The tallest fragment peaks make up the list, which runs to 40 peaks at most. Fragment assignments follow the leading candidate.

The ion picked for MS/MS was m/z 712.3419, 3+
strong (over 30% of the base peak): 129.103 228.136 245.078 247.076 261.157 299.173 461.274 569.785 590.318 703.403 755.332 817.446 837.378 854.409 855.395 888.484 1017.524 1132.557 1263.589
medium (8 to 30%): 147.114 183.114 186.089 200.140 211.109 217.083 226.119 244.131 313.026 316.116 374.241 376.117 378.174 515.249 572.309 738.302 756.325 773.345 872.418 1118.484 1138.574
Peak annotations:
147.114  y1 +K
261.157  y2 +N
374.241  y3 +L
461.274  y4 +S
590.318  y5 +E
703.403  y6 +L
817.446  y7 +N
888.484  y8 +A
1017.524  y9 +E
1132.557  y10 +D
1263.589  y11 +M
228.136  b2 +IN
299.173  b3 +A
515.249  b5 +SE
773.345  b8 +NGS
872.418  b9 +V
1118.484  b11 +MD
129.103  y1-H2O
244.131  y2-NH3
572.309  y5-H2O
211.109  b2-NH3
755.332  b8-H2O
756.325  b8-NH3
854.409  b9-H2O
855.395  b9-NH3
200.140  a2
186.089  NA internal
217.083  SE internal
245.078  DE internal
247.076  MD internal
316.116  DEA internal
376.117  MDE internal
Best match: INASENGSVMDEANLESLNK (very strong, 99%)
Mods: none; Calculated monoisotopic mass: 2133.9848 Da; Mass error: +8.9 ppm; Intensity explained: 87%; Cleavages seen: 15 of 19; Protein match: Solute carrier organic anion transporter family member 1B1 (SLCO1B1, Q9Y6L6); Organism: Homo sapiens

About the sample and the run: The biological source of the sample is Homo sapiens. Fragmented using HCD.